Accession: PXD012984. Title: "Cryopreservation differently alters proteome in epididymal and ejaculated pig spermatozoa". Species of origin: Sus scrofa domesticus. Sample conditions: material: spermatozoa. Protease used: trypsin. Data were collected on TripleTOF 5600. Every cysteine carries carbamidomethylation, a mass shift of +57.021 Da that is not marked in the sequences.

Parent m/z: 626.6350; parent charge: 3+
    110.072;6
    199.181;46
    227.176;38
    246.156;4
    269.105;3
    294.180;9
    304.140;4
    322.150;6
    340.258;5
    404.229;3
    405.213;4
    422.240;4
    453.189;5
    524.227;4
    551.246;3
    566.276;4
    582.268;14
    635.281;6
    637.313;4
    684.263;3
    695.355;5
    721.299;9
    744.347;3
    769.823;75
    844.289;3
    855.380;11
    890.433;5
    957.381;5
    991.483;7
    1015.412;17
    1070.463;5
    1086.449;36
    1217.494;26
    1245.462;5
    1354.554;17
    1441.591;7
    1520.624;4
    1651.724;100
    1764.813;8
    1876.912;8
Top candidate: LILPSHMACCLCQFK
ID confidence: almost certain
Molecular formula: C81H132N22O21S4
Theoretical neutral mass: 1876.8820 Da
Precursor mass error: +0.6 ppm
Explained intensity: 89%
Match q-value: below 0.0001
Observed mass: 1876.883 Da
Assigned peaks: 294.180: y(2); 422.240: y(3); 582.268: y(4); 695.355: y(5); 855.380: y(6); 1015.412: y(7); 1086.449: y(8); 1217.494: y(9); 1354.554: y(10); 1441.591: y(11); 721.299: y(11)^2+; 769.823: y(12)^2+; 1651.724: y(13); 551.246: y(13)^3+; 1764.813: y(14); 227.176: b(2); 340.258: b(3); 404.229: y(3)-H2O; 405.213: y(3)-NH3; 1520.624: y(12)-H2O; 199.181: a(2); 269.105: int. HM; 304.140: int. PSH-H2O; 322.150: int. PSH; 453.189: int. PSHM; 524.227: int. PSHMA; 684.263: int. PSHMAC; 110.072: immonium H